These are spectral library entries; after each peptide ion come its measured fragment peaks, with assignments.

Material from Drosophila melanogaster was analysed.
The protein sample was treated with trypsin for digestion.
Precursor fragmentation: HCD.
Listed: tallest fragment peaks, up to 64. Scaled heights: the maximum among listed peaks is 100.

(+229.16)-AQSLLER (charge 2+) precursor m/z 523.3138
101.072 ... 13 imm Q;
102.055 ... 8 imm E;
106.125 ... 6;
112.087 ... 11 imm R-NH3;
115.087 ... 9;
116.071 ... 23;
120.747 ... 6;
136.076 ... 7;
138.612 ... 4;
154.061 ... 9;
158.093 ... 22 y1-NH3;
173.128 ... 4 int SL-CO;
175.119 ... 100 y1;
176.117 ... 6;
176.160 ... 6;
188.160 ... 14;
198.087 ... 8 int QS-H2O;
200.103 ... 5;
201.124 ... 9 int SL;
211.703 ... 8;
211.713 ... 6;
211.721 ... 20;
211.727 ... 13;
215.139 ... 7 int LE-CO;
216.098 ... 7 int QS;
226.119 ... 7;
227.103 ... 6;
227.175 ... 5 int LL;
230.170 ... 70 cleaved tag;
230.177 ... 6;
243.134 ... 12 int LE;
252.098 ... 6;
269.124 ... 18;
272.137 ... 6;
273.212 ... 16 a1;
287.135 ... 17 y2-NH3;
287.191 ... 6;
301.207 ... 23 b1;
301.972 ... 4;
301.983 ... 5;
304.162 ... 8 y2;
311.171 ... 10 int QSL-H2O;
329.182 ... 12 int QSL;
382.209 ... 6;
400.219 ... 10 y3-NH3;
401.271 ... 9 a2;
417.246 ... 8 y3;
424.256 ... 4;
429.266 ... 37 b2;
488.303 ... 23 a3;
498.288 ... 14 b3-H2O;
516.298 ... 83 b3;
530.330 ... 7 y4;
601.388 ... 23 a4;
611.372 ... 12 b4-H2O;
617.362 ... 9 y5;
629.382 ... 43 b4;
742.467 ... 10 b5;
745.421 ... 10 y6;
816.457 ... 8;
870.472 ... 7;
887.496 ... 20;
888.493 ... 22;
890.504 ... 15
P(correct): 99%

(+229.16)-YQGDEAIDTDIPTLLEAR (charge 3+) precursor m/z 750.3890
120.081 ... 18;
136.076 ... 19 imm Y;
155.082 ... 4;
157.134 ... 4;
158.093 ... 5 y1-NH3;
171.113 ... 7 int PT-CO;
173.056 ... 5 int GD;
175.119 ... 22 y1;
181.098 ... 8 int PT-H2O;
183.150 ... 3;
189.088 ... 5 int DT-CO;
193.098 ... 4;
197.129 ... 5 int TL-H2O;
199.072 ... 13 int DT-H2O;
199.108 ... 10 int PT;
201.124 ... 4 int ID-CO;
215.140 ... 6 int TL;
217.082 ... 11 int DT;
227.862 ... 3;
229.119 ... 7 int ID;
230.171 ... 17 cleaved tag;
243.134 ... 4 int LE;
245.077 ... 5 int DE;
246.157 ... 23 y2;
248.182 ... 5;
268.166 ... 4;
294.182 ... 8 int IPT-H2O;
312.192 ... 7 int IPT;
314.099 ... 10 int DTD-H2O;
332.110 ... 5 int DTD;
347.174 ... 4;
375.200 ... 5 y3;
376.278 ... 3;
393.234 ... 13 b1;
400.239 ... 4 y7++;
411.696 ... 6;
443.143 ... 3;
488.256 ... 3;
488.284 ... 6 y4;
521.293 ... 11 b2;
578.316 ... 5 b3;
601.370 ... 10 y5;
687.390 ... 4;
693.342 ... 40 b4;
693.390 ... 3;
702.417 ... 13 y6;
730.384 ... 6;
781.460 ... 6 y7-H2O;
794.390 ... 9 a5;
799.469 ... 100 y7;
822.386 ... 67 b5;
865.427 ... 16 a6;
875.415 ... 5 b6-H2O;
893.422 ... 74 b6;
912.554 ... 17 y8;
930.476 ... 5;
931.462 ... 7;
978.514 ... 3 a7;
1006.505 ... 9 b7;
1027.581 ... 9 y9;
1121.533 ... 9 b8;
1128.628 ... 7 y10;
1243.656 ... 10 y11;
1337.611 ... 18 b10
P(correct): 99%

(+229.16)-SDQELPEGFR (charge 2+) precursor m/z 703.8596
100.991 ... 19;
106.121 ... 33;
106.123 ... 30;
116.071 ... 31;
120.081 ... 63 imm F;
120.220 ... 20;
120.743 ... 31;
133.912 ... 20;
135.611 ... 20;
138.606 ... 28;
138.609 ... 26;
143.118 ... 37;
158.092 ... 66 y1-NH3;
158.666 ... 17;
160.752 ... 43;
167.349 ... 20;
175.119 ... 100 y1;
177.102 ... 29;
180.151 ... 23;
188.662 ... 25;
200.411 ... 18;
205.422 ... 20;
217.692 ... 19;
227.103 ... 27;
230.170 ... 82 cleaved tag;
238.644 ... 20;
271.672 ... 24;
271.680 ... 25;
284.124 ... 24 int PEG;
301.970 ... 34;
339.850 ... 22;
367.341 ... 19;
373.137 ... 20 int DQE;
379.209 ... 25 y3;
403.852 ... 24;
432.229 ... 64 b2;
484.389 ... 21;
560.289 ... 34 b3;
607.430 ... 20;
661.336 ... 32 a4;
686.694 ... 22;
689.329 ... 63 b4;
718.387 ... 30 y6;
1071.001 ... 21
P(correct): 98%

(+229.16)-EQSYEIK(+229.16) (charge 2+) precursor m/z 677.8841
110.072 ... 23;
112.087 ... 8;
115.087 ... 7;
116.071 ... 8;
120.081 ... 10;
136.076 ... 29 imm Y;
147.113 ... 13;
158.093 ... 12;
173.150 ... 10;
175.119 ... 44;
181.097 ... 6;
186.154 ... 6;
188.160 ... 8;
199.108 ... 5;
201.123 ... 5;
226.119 ... 8;
227.855 ... 5;
230.171 ... 100 cleaved tag;
273.213 ... 5;
306.160 ... 7;
317.203 ... 11;
331.218 ... 12 a1;
340.701 ... 15;
359.214 ... 24 b1;
365.241 ... 5;
376.219 ... 8;
376.277 ... 34 y1;
393.234 ... 5;
447.314 ... 6;
466.192 ... 8;
487.273 ... 12 b2;
489.361 ... 11 y2;
492.303 ... 6;
517.283 ... 9;
523.271 ... 7;
543.336 ... 9;
546.311 ... 6 a3;
574.303 ... 13 b3;
579.337 ... 6;
613.846 ... 9;
618.405 ... 9 y3;
628.863 ... 12;
640.768 ... 5;
645.035 ... 6;
645.857 ... 14;
668.879 ... 7 parent-H2O++;
686.394 ... 6;
709.374 ... 5 a4;
737.370 ... 12 b4;
775.370 ... 5;
781.468 ... 6 y4;
804.408 ... 5;
819.408 ... 9;
866.410 ... 26 b5;
868.499 ... 10 y5;
869.484 ... 7;
979.501 ... 8 b6;
1125.598 ... 7;
1182.622 ... 6;
1196.634 ... 8;
1197.645 ... 16;
1198.631 ... 8;
1199.649 ... 14;
1200.645 ... 25
P(correct): 99%

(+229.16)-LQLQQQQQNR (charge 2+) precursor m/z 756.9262
110.072 ... 12;
112.087 ... 6 imm R-NH3;
115.087 ... 3;
136.076 ... 6;
146.093 ... 4;
158.093 ... 7 y1-NH3;
173.150 ... 11;
175.119 ... 22 y1;
186.153 ... 6;
188.160 ... 9;
212.104 ... 4;
230.171 ... 100 cleaved tag;
233.129 ... 4;
239.115 ... 5;
240.098 ... 10;
242.151 ... 5 int QL;
248.182 ... 3;
257.125 ... 8 int QQ;
272.136 ... 8 y2-NH3;
289.208 ... 10;
315.260 ... 16 a1;
317.203 ... 16;
343.255 ... 29 b1;
351.131 ... 4;
353.183 ... 3;
366.143 ... 3;
368.158 ... 5;
370.210 ... 3 int QLQ;
376.277 ... 14;
400.196 ... 4 y3-NH3;
417.221 ... 5 y3;
443.320 ... 4 a2;
471.314 ... 35 b2;
545.279 ... 6 y4;
556.403 ... 7 a3;
584.399 ... 19 b3;
642.334 ... 8;
673.340 ... 5 y5;
676.422 ... 3;
684.463 ... 6 a4;
712.457 ... 26 b4;
748.413 ... 14 parent-NH3++;
749.369 ... 8;
750.373 ... 8;
763.453 ... 10;
801.401 ... 9 y6;
812.523 ... 5 a5;
840.517 ... 12 b5;
912.432 ... 5 y7-NH3;
929.459 ... 12 y7;
940.583 ... 4 a6;
968.572 ... 10 b6;
1042.544 ... 16 y8;
1096.635 ... 5 b7;
1153.579 ... 9 y9-NH3;
1170.600 ... 29 y9;
1196.623 ... 6;
1283.683 ... 13;
1337.697 ... 8;
1340.705 ... 8;
1354.722 ... 28;
1355.719 ... 39;
1357.731 ... 26;
1358.727 ... 39
P(correct): 99%

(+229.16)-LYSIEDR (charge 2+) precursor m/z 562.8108
102.055 ... 7 imm E;
106.115 ... 6;
110.072 ... 3;
112.087 ... 7 imm R-NH3;
113.071 ... 4;
115.087 ... 5;
116.071 ... 19;
120.734 ... 5;
120.736 ... 4;
136.076 ... 27 imm Y;
138.598 ... 5;
157.134 ... 4;
158.056 ... 8;
158.092 ... 26 y1-NH3;
158.131 ... 6;
159.076 ... 3;
160.742 ... 4;
173.128 ... 13 int SI-CO;
175.119 ... 100 y1;
176.160 ... 5;
185.129 ... 4;
186.125 ... 5;
186.153 ... 7;
188.160 ... 10;
188.647 ... 4;
199.072 ... 4;
201.123 ... 7 int SI;
223.108 ... 7 int YS-CO;
224.508 ... 5;
227.067 ... 7;
230.170 ... 88 cleaved tag;
230.176 ... 7;
231.098 ... 4;
248.181 ... 9;
251.103 ... 10 int YS;
255.109 ... 6;
273.119 ... 11 y2-NH3;
273.212 ... 7;
290.146 ... 29 y2;
301.207 ... 12;
301.982 ... 6;
315.259 ... 16 a1;
330.166 ... 3 int SIE;
335.376 ... 4;
343.254 ... 29 b1;
346.176 ... 8 int YSI-H2O;
364.186 ... 3 int YSI;
384.151 ... 7;
419.188 ... 3 y3;
420.281 ... 6;
506.318 ... 23 b2;
565.357 ... 6 a3;
575.340 ... 8 b3-H2O;
593.350 ... 36 b3;
619.304 ... 9 y5;
678.333 ... 3;
678.441 ... 7 a4;
706.328 ... 6;
706.435 ... 4 b4;
782.368 ... 10 y6;
966.489 ... 7;
967.489 ... 10;
969.501 ... 5;
1108.690 ... 3
P(correct): 99%